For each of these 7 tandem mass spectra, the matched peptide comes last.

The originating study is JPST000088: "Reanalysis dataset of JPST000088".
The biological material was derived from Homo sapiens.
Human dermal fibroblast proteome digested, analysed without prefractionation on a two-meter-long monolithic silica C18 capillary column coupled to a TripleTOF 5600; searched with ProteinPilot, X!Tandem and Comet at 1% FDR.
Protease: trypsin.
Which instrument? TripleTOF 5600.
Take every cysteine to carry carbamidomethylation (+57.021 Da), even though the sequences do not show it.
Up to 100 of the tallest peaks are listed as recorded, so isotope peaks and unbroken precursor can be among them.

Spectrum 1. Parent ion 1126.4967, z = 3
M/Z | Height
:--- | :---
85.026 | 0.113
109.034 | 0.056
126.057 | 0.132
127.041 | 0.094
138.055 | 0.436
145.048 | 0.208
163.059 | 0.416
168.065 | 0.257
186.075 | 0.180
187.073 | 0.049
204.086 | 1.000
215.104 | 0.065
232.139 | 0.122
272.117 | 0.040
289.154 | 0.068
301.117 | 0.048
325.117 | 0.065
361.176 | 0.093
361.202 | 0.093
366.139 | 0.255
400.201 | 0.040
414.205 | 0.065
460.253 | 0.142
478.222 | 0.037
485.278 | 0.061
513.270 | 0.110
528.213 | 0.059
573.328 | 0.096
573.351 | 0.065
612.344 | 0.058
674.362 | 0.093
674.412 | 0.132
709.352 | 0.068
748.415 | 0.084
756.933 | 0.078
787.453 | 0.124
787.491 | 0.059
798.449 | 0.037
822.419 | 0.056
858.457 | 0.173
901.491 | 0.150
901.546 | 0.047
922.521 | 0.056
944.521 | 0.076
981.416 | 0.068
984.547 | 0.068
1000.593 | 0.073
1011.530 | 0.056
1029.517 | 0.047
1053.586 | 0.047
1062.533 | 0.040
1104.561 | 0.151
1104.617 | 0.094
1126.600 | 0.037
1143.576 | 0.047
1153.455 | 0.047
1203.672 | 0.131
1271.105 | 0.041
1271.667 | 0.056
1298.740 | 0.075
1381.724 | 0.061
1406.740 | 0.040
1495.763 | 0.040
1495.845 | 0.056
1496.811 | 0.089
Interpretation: VDGQLVN(HexNAc2Hex9)LTLVEGR
Estimated confidence: 90%
Modified residues: an N-glycan of composition HexNAc2Hex9 on N7
Molecular formula: C135H229N21O77
Error: +1.0 ppm
Source protein: Contactin-associated protein 1 (CNTNAP1, P78357)
Taxon: Homo sapiens
Residues the ladder does not order: V1-D2, G3-L5, L8-T9, G13-R14
Explained peaks: 204.086: ox HexNAc, 138.055: ox HexNAc fragment, 168.065: ox HexNAc-2H2O, 366.139: ox HexHexNAc, 186.075: ox HexNAc-H2O, 858.457: Y1²⁺, 460.253: y4, 787.453: y7, 232.139: y2, 513.270: b5, 573.328: y5, 361.176: y3, 756.933: Y0²⁺, 1298.740: y12, 1000.593: y9, 709.352: b7-NH3, 215.104: b2, 612.344: b6, 1053.586: b10

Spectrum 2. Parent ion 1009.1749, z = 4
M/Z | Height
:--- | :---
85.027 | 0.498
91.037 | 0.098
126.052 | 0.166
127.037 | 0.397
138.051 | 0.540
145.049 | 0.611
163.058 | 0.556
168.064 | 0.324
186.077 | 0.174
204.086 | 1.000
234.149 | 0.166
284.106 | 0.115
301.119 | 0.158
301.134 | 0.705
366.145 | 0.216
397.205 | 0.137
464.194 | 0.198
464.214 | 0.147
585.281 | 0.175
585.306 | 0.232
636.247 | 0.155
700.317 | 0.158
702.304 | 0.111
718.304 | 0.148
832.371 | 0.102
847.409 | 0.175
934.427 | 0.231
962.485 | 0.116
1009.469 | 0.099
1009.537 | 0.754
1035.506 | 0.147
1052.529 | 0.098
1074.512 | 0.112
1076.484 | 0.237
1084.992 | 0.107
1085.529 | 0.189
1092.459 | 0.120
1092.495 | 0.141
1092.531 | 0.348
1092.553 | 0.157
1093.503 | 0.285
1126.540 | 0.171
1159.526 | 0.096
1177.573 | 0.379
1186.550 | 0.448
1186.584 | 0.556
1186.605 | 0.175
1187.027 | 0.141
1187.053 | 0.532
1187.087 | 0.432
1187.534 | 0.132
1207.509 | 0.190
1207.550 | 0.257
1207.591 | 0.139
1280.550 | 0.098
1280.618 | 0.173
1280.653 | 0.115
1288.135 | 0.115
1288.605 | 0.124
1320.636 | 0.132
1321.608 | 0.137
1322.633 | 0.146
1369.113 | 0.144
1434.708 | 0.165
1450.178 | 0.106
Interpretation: YHYNGTLLDGTSFDTSYSK, glycosylated (about 1865 Da of glycan, composition uncertain)
Estimated confidence: 90%
Explained peaks: 204.086: ox HexNAc, 301.134: b2, 1186.550: Y1²⁺, 168.064: ox HexNAc-2H2O, 934.427: y8, 366.145: ox HexHexNAc, 464.194: b3, 1207.509: y11, 585.281: y5, 186.077: ox HexNAc-H2O, 234.149: y2, 700.317: y6, 718.304: b6-H2O, 1369.113: Y3²⁺, 1092.495: y10, 397.205: y3, 962.485: b8, 1084.992: Y0²⁺, 832.371: b7-NH3

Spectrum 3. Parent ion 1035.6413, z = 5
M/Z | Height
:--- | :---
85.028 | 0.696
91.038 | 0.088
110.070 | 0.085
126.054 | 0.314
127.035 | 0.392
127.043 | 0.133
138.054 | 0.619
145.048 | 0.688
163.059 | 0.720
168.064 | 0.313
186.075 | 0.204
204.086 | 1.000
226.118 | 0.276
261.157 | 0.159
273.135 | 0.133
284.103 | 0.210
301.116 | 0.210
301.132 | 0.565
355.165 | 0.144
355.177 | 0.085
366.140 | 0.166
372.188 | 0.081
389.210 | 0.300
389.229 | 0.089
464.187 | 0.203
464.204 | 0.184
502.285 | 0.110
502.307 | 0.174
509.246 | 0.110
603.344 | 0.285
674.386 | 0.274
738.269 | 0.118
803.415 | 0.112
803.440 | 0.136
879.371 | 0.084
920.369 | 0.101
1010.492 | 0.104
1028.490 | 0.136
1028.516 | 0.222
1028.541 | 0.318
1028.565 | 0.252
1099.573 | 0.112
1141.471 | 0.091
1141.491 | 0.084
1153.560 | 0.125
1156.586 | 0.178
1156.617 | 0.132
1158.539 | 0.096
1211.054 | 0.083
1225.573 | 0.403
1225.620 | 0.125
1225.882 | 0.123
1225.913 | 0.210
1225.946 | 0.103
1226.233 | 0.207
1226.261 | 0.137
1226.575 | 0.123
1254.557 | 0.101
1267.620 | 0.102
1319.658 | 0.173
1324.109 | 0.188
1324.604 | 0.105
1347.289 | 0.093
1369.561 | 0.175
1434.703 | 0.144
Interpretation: YHYN(HexNAc2Hex8)CSLLDGTQLFTSHDYGAPQEATLGANK
Estimated confidence: 90%
Modified residues: an N-glycan of composition HexNAc2Hex8 on N4
Molecular formula: C216H329N43O101S
Error: +1.0 ppm
Source protein: Peptidyl-prolyl cis-trans isomerase FKBP10 (FKBP10, Q96AY3)
Taxon: Homo sapiens
Residues the ladder does not order: Y1-H2, N4-C5, S6-L7, G10-Q12, L13-H17, P22-Q23, G28-A29, N30-K31
Explained peaks: 204.086: ox HexNAc, 138.054: ox HexNAc fragment, 301.132: b2, 1225.573: Y1³⁺, 1028.541: y10, 168.064: ox HexNAc-2H2O, 389.210: y4, 603.344: y6, 226.118: int. PQ, 674.386: y7, 1225.913: Y1³⁺ 13C, 186.075: ox HexNAc-H2O, 464.187: b3, 1156.586: y12, 502.307: y5, 1319.658: y13, 366.140: ox HexHexNAc, 261.157: y2, 1434.703: y14, 273.135: a2, 1153.560: y22²⁺, 738.269: b5, 1099.573: y11, 803.415: y8, 1010.492: y19²⁺, 1267.620: y24²⁺, 920.369: b7-H2O, 1347.289: Y3³⁺, 110.070: immonium H, 1211.054: y23²⁺, 372.188: y4-NH3

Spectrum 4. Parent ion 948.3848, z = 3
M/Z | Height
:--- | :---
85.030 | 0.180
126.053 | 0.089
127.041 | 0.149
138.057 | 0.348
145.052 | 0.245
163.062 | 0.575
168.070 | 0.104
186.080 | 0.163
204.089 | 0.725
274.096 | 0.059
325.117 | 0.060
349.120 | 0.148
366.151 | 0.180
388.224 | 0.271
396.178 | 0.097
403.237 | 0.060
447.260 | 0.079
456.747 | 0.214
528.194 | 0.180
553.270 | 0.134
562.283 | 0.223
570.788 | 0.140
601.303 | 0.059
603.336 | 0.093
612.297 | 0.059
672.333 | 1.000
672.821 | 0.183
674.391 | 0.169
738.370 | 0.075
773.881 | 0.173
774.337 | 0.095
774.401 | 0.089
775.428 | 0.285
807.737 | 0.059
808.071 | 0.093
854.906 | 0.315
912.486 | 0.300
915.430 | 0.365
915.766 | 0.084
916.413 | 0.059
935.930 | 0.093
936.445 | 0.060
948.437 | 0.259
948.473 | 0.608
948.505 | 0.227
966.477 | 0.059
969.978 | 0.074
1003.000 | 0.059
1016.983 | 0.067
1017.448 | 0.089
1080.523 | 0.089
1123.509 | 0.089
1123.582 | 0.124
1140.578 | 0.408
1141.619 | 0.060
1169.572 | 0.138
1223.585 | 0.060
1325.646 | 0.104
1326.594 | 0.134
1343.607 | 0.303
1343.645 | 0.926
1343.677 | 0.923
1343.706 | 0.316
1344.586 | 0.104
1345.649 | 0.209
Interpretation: NN(HexNAc2Hex8)HTASILDR
Estimated confidence: 90%
Modified residues: an N-glycan of composition HexNAc2Hex8 on N2
Molecular formula: C110H183N19O67
Error: -6.0 ppm
Source protein: CD63 antigen (CD63, P08962)
Taxon: Homo sapiens
Residues the ladder does not order: S6-I7, L8-D9
Explained peaks: 672.333: Y1²⁺, 1343.645: Y1, 204.089: ox HexNAc, 1140.578: Y0, 138.057: ox HexNAc fragment, 854.906: Y3²⁺, 912.486: y8, 775.428: y7, 388.224: y7²⁺, 456.747: y8²⁺, 366.151: b3, 528.194: ox Hex2HexNAc, 773.881: Y2²⁺, 674.391: y6, 349.120: b3-NH3, 570.788: Y0²⁺, 603.336: y5, 935.930: Y4²⁺, 403.237: y3, 966.477: b9

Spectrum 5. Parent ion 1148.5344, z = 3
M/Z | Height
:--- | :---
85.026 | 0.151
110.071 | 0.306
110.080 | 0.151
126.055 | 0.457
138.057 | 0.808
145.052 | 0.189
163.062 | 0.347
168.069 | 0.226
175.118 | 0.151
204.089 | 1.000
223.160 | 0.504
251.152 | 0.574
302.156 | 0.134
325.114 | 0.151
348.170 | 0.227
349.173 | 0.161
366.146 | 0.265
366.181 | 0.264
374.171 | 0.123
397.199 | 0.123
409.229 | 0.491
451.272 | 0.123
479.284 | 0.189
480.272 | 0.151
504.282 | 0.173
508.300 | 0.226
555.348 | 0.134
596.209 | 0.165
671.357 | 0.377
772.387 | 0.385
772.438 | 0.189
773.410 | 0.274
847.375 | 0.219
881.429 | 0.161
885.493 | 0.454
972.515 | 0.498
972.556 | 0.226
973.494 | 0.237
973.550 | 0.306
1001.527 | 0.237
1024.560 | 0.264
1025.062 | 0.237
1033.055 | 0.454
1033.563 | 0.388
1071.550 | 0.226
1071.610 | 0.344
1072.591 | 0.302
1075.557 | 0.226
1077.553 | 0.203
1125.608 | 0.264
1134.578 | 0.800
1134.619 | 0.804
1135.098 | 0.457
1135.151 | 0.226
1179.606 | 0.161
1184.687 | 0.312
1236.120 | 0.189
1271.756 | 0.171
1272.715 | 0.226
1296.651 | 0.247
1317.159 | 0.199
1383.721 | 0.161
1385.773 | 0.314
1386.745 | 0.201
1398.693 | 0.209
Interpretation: HLDLSNNSLVSLTYVSFR carrying about 1379 Da of N-glycan of unsettled composition
Estimated confidence: 90%
Explained peaks: 204.089: ox HexNAc, 138.057: ox HexNAc fragment, 1134.578: Y1²⁺, 251.152: b2, 972.515: y8, 885.493: y7, 1033.055: Y0²⁺, 1033.563: Y0²⁺ 13C, 772.387: y6, 671.357: y5, 1184.687: y10, 110.071: immonium H, 366.146: ox HexHexNAc, 366.181: b3, 348.170: b3-H2O, 1075.557: b10-H2O, 1317.159: Y3²⁺, 1236.120: Y2²⁺, 175.118: y1

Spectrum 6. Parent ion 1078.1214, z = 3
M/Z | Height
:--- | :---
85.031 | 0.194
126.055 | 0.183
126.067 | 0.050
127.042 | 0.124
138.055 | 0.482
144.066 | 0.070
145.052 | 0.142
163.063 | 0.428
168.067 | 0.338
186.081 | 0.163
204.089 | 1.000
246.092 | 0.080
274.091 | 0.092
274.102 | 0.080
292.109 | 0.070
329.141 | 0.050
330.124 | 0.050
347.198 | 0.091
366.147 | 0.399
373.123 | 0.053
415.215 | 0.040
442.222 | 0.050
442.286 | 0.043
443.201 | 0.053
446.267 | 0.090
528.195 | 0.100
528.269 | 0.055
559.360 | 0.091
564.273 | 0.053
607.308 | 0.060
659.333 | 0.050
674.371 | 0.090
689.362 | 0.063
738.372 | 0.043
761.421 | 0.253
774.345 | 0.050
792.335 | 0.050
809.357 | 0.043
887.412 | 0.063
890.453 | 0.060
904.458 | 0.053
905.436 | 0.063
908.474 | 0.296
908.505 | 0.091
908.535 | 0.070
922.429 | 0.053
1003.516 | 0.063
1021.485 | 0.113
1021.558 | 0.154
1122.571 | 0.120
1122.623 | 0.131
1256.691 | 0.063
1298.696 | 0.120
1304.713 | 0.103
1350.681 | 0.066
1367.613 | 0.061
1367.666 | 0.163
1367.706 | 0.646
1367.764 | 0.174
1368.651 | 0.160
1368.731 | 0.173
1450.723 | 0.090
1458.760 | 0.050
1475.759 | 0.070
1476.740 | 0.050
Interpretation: NMTLFSDLVAEK carrying about 1865 Da of N-glycan of unsettled composition
Estimated confidence: 90%
Explained peaks: 204.089: ox HexNAc, 1367.706: Y0, 138.055: ox HexNAc fragment, 168.067: ox HexNAc-2H2O, 908.474: y8, 1021.558: y9, 1122.623: y10, 1021.485: b9, 528.195: ox Hex2HexNAc, 347.198: y3, 446.267: y4, 674.371: y6, 246.092: b2, 144.066: ox HexNAc fragment, 887.412: Y2²⁺, 890.453: y8-H2O, 443.201: b4-NH3, 922.429: b8, 792.335: b7-NH3, 809.357: b7

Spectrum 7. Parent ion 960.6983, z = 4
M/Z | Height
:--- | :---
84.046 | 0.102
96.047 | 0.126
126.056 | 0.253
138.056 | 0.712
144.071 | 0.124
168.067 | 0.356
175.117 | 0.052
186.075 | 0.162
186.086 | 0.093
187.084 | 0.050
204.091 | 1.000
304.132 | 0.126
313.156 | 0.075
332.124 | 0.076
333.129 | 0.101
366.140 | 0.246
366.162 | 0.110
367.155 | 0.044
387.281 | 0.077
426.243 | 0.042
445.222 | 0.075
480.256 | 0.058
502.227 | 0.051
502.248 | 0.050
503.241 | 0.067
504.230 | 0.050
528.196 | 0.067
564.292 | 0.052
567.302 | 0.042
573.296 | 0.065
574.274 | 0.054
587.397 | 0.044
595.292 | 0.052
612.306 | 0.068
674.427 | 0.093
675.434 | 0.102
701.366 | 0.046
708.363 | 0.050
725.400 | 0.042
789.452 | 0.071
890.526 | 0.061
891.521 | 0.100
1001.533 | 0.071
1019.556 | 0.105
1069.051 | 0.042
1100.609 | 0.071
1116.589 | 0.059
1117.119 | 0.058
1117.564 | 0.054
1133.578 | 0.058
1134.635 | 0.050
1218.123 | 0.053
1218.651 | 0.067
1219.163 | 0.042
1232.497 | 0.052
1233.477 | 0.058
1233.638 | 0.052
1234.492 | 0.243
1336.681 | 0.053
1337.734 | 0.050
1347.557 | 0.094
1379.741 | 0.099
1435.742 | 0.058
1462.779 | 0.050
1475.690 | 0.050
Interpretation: LDAPTNLQFVNETDSTVLVR carrying about 1607 Da of N-glycan of unsettled composition, taking the precursor as the M+1 isotope peak
Estimated confidence: 90%
Explained peaks: 204.091: ox HexNAc, 138.056: ox HexNAc fragment, 168.067: ox HexNAc-2H2O, 366.140: ox HexHexNAc, 186.075: ox HexNAc-H2O, 1019.556: y9, 84.046: immonium E-H2O, 1379.741: y12, 674.427: y6, 313.156: int. PTN, 789.452: y7, 1001.533: y9-H2O, 612.306: b6, 528.196: ox Hex2HexNAc, 1116.589: Y0²⁺, 1133.578: y10, 1218.123: Y1²⁺, 175.117: y1, 708.363: b7-NH3, 701.366: int. PTNLQF, 587.397: y5, 426.243: int. PTNL, 567.302: y10²⁺